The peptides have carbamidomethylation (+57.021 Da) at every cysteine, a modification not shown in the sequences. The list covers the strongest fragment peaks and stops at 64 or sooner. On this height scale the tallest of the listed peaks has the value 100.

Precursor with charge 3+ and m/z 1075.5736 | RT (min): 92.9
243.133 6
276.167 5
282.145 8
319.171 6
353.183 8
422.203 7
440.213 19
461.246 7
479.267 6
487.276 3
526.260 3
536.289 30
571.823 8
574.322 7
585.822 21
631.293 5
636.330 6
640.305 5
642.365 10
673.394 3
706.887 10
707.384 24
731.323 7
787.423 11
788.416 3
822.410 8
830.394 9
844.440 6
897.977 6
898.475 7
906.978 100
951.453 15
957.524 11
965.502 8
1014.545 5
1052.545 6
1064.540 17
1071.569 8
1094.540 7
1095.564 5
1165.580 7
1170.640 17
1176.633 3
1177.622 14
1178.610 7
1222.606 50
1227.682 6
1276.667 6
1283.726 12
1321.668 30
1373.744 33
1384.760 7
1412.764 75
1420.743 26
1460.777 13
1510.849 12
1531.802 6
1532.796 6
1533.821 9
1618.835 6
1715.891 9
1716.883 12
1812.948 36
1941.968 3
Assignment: HVHLSGGVGLGGVLEPPSASPVIIEDGAFLGSR (99%)
Modifications: none
Monoisotopic mass: 3223.6990 Da
Error: +0.0 ppm
Share of listed intensity explained: 70%
Bond coverage: 20 of 32
From protein: 2,3,4,5-tetrahydropyridine-2-carboxylate N-succinyltransferase (MXAN_6779, Q1CXH7)
Protein positions: 154-186
Precursor neutral mass: 3223.699 Da
Fragment matches:
  243.133 LE internal
  282.145 PPS internal
  319.171 y3
  353.183 PPSA internal
  440.213 PPSAS internal
  479.267 b10^2
  487.276 b4
  536.289 b12^2
  585.822 b13^2
  642.365 b14^2
  706.887 b15^2
  707.384 y7
  787.423 b8
  822.410 y8
  844.440 b9
  897.977 y18-18^2
  898.475 y18-17^2
  906.978 y18^2
  951.453 y9
  957.524 b10
  1014.545 b11
  1064.540 y10
  1071.569 b12
  1170.640 b13
  1177.622 y11
  1283.726 b14
  1373.744 y13
  1384.760 a15
  1412.764 b15
  1460.777 y14
  1531.802 y15
  1532.796 y15 13C
  1618.835 y16
  1715.891 y17
  1716.883 y17 13C
  1812.948 y18
  1941.968 y19
Looks chimeric with: AQSSDEIVVGAEYEVLANTR, 2+, precursor 1076.03. Ions: y2 276.167, y4 461.246, y6 673.394, b7 731.323, b8 830.394, y8 965.502, y9 1094.540, y10 1165.580, y11 1222.606, y12 1321.668, y13 1420.743, y14 1533.821

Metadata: Sample species: Myxococcus xanthus DK 1622. Cells lysed in 2% SLS at 95 °C, reduced (TCEP), alkylated (iodoacetamide), acetone precipitated, trypsin digested, C18 desalted; nanoLC C18 120 min gradient on Q Exactive Plus, data-dependent MS/MS, label-free quantification (iBAQ). Experimental condition: strain: DK1622 derivative. Proteins were proteolysed with trypsin.